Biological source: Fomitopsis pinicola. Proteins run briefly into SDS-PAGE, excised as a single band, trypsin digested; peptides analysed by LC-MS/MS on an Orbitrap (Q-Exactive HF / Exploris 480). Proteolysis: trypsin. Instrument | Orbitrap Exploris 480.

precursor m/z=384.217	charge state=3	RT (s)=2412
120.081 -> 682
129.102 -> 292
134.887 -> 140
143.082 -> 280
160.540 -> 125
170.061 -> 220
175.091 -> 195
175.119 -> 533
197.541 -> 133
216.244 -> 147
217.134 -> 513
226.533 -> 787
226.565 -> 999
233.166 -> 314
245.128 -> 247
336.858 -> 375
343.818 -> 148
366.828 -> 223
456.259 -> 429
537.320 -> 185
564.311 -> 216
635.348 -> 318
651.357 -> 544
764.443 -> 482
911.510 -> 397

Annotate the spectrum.
175.119 y1
537.320 y4
651.357 y5
764.443 y6
911.510 y7
456.259 y7^2+
336.858 y8^3+
143.082 b2
217.134 y3-NH3^2+
245.128 internal PF
120.081 F immonium

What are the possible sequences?
AAPFLNSFKR
Confidence: confident, 99%